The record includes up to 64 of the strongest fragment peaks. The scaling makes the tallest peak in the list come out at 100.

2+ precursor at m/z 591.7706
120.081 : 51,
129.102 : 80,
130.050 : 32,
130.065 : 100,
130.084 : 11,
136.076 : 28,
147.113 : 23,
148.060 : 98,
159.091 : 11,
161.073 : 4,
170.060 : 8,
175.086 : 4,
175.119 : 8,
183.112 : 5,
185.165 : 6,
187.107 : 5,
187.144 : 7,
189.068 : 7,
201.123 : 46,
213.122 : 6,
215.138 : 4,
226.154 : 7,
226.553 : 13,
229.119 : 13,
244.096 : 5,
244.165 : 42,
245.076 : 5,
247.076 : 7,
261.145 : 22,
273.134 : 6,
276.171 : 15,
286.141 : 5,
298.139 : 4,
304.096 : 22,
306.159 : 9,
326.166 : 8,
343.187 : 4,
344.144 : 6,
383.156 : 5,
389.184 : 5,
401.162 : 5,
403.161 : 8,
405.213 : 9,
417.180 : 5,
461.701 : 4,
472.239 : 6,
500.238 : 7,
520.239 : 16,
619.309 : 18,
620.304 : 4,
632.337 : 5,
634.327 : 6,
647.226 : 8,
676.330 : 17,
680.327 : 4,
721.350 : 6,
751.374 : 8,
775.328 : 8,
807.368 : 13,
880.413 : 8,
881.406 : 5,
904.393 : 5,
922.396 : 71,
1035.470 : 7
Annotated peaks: y(1) +E at 148.06; y(2) +I at 261.15; b(2) +FK at 276.17; b(3) +E at 405.21; b(4) +D at 520.24; b(5) +V at 619.31; b(6) +G at 676.33; b(7) +M at 807.37; b(8) +D at 922.40; b(8)++ at 461.70; y(1)-H2O at 130.05; b(8)-H2O at 904.39; GMD internal at 304.10; EDV internal at 344.14; GMDI internal at 417.18; KEDV internal at 472.24; imm F at 120.08
Sequence: FKEDVGMDIE, near certain, 99%
PTMs: none
Formula: C51H79N11O19S
Calculated mass: 1181.5274 Da
Share of listed intensity explained: 41%
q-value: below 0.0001
Source protein: Glycine/D-amino acid oxidase, deaminating (Ferpe_0871, H9UBU2)
Species: Fervidobacterium pennivorans
Precursor neutral mass: 1181.527 Da
Termini: one end was not made by the enzyme
Order not fixed by the main ion series: F1-K2

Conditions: The biological material was derived from Fervidobacterium pennivorans DSM 9078. Conditions of this sample: strain: DSM 9078; genome: CP003260. Peptides were produced with trypsin as the protease. The data come from Orbitrap Exploris 480.